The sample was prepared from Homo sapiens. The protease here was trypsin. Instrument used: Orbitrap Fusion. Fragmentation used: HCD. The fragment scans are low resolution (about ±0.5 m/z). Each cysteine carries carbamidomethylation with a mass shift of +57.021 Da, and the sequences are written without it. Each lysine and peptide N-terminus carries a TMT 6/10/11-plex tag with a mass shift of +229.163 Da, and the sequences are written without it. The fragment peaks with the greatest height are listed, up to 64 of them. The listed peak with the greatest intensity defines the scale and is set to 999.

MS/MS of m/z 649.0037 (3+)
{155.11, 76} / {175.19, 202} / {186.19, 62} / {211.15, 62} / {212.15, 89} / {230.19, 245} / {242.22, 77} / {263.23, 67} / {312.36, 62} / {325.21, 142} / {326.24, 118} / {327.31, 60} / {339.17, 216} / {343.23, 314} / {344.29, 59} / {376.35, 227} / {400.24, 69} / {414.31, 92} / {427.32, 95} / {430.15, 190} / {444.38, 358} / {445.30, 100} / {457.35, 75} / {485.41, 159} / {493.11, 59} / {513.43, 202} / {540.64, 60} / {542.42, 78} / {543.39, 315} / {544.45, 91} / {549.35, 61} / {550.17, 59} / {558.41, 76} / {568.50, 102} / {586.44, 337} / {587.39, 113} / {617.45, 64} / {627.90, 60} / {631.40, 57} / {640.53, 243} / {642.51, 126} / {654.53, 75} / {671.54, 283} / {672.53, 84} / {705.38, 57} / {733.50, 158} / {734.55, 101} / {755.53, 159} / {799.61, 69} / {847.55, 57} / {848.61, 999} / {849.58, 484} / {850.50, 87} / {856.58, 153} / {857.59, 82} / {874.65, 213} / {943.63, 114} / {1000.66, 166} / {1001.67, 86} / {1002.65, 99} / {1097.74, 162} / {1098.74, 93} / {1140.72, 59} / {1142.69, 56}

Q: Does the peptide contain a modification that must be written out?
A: None.

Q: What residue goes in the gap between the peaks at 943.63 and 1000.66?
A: Taking the difference yields 57.03, in agreement with glycine (G), residue mass 57.02.

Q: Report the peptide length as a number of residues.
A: 17 residues long.

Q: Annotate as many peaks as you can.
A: 175.19 [y1 +R] | 343.23 [y3 +PA] | 444.38 [y4 +T] | 543.39 [y5 +V] | 671.54 [y6 +Q] | 799.61 [y7 +Q] | 856.58 [y8 +G] | 943.63 [y9 +S] | 1000.66 [y10 +G] | 1097.74 [y11 +P] | 549.35 [y11++] | 414.31 [b2 +PS] | 485.41 [b3 +A] | 586.44 [b4 +T] | 733.50 [b5 +F] | 848.61 [b6 +D] | 1002.65 [b8 +PG] | 427.32 [y4-NH3] | 654.53 [y6-NH3] | 568.50 [b4-H2O] | 457.35 [a3] | 558.41 [a4] | 445.30 [y4 M+1] | 544.45 [y5 M+1] | 587.39 [b4 M+1] | 672.53 [y6 M+1] | 849.58 [b6 M+1] | 857.59 [y8 M+1] | 1001.67 [y10 M+1] | 1098.74 [y11 M+1]

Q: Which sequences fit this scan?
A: PSATFDPGSGQQVTPAR, 99%

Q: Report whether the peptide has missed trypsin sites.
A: No, none.

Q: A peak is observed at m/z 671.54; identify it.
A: The ion y6 gives the peak at m/z 671.54; it corresponds to the last 6 residues (QVTPAR), charge 1+.

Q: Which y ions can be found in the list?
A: y1, y3, y4, y5, y6, y7, y8, y9, y10 and y11.

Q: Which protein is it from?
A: Zinc finger protein castor homolog 1 (CASZ1, Q86V15), residues 887 to 903.